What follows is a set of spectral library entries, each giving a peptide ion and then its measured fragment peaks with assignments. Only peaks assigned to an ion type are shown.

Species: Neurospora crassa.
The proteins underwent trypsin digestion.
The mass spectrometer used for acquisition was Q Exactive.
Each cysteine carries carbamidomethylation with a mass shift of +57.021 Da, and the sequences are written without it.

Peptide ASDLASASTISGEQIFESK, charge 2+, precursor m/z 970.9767
129.103	22	y1-H2O
147.113	40	y1
159.077	22	b2
201.124	21	IS internal
229.119	20	DL internal
234.145	53	y2
256.093	62	b3-H2O
274.104	100	b3
316.151	21	SDL internal
345.177	23	y3-H2O
359.193	40	a4
363.188	15	y3
369.177	15	b4-H2O
387.189	37	b4
402.163	14	SGEQ internal
440.215	14	b5-H2O
458.226	29	b5
510.259	52	y4
527.246	28	b6-H2O
598.284	20	b7-H2O
623.343	18	y5
937.464	23	y8
1024.495	44	y9
1137.570	15	y10
1325.668	17	y12
Confidence in the match: high, 99%

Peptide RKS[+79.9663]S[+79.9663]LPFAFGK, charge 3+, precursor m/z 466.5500
112.088	12	imm R-NH3
120.081	61	imm F
129.103	100	y1-H2O
130.087	50	y1-NH3
147.113	45	y1
204.135	18	y2
351.205	14	y3
366.179	13	b6-H3PO4^2
422.239	17	y4
Confidence in the match: high, 99%

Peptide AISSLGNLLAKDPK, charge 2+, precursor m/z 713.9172
129.103	34	y1-H2O
147.113	16	y1
157.134	69	a2
185.129	33	b2
201.124	7	IS internal
226.156	19	y2-H2O
244.166	100	y2
272.160	6	b3
285.156	14	LGN internal
341.183	15	b4-H2O
359.192	7	b4
428.252	7	LAKD internal
558.328	8	y5
671.412	6	y6
756.427	6	b8
898.543	7	y8
955.560	16	y9
1183.662	10	b12
1242.714	7	y12
Confidence in the match: high, 99%

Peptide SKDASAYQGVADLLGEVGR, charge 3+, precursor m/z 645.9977
101.072	10	imm Q
129.103	28	GV-CO internal
136.076	66	imm Y
157.098	9	GV internal
158.093	9	y1-NH3
171.113	8	VA internal
175.120	24	y1
187.072	12	DA internal
199.181	20	LL-CO internal
215.115	9	y2-NH3
216.135	6	b2
227.176	11	LL internal
232.141	9	y2
292.130	9	YQ internal
300.157	9	ADL internal
314.182	6	y3-NH3
331.209	22	y3
460.255	9	y4
517.274	100	y5
560.270	11	b6
630.359	49	y6
723.326	5	b7
743.443	21	y7
858.468	22	y8
908.403	10	b9
929.508	28	y9
1085.603	9	y11
Confidence in the match: high, 99%